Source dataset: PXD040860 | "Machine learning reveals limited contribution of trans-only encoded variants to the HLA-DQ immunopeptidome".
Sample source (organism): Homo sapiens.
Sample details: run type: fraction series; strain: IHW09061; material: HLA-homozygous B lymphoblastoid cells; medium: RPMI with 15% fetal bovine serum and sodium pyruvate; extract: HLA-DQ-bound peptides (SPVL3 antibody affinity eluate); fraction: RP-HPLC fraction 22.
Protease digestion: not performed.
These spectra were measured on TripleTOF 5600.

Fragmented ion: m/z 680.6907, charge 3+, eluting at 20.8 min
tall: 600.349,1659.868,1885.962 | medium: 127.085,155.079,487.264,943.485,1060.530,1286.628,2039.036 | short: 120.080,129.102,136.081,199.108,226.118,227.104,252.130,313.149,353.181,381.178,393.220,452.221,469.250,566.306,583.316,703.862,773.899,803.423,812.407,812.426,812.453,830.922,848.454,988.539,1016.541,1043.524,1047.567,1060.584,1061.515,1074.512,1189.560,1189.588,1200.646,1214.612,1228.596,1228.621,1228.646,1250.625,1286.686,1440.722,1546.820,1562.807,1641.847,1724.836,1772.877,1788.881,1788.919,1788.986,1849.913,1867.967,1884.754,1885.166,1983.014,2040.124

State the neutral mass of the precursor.
Result 2039.050 Da; calc: (m/z − 1.00728) × 3.

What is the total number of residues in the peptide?
Number of residues: 19.

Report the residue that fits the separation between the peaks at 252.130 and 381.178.
Difference 129.048, in line with glutamate (E) (residue mass 129.043).

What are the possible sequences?
GPPEPGVRSFGFPDPQSRL (prob. 99%)

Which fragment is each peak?
ion	m/z
immonium F	120.080
a2	127.085
b2	155.079
internal PE-CO	199.108
internal PQ	226.118
internal PE	227.104
b3	252.130
internal PQS	313.149
a4	353.181
b4	381.178
internal PQSR	469.250
y5-NH3	583.316
y5	600.349
y12++	703.862
y7	812.426
y17++	943.485
y9	1016.541
b12	1228.621
y11	1250.625
b14	1440.722
y14	1562.807
y15-H2O	1641.847
y15	1659.868
y16	1788.919
y17-H2O	1867.967
y17	1885.962
y18	1983.014

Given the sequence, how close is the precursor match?
The theoretical value, m/z 680.6814, yields a relative error of +13.6 ppm.

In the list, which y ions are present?
y5, y7, y9, y11, y12, y14, y15, y16, y17 and y18.

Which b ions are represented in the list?
b2, b3, b4, b12 and b14.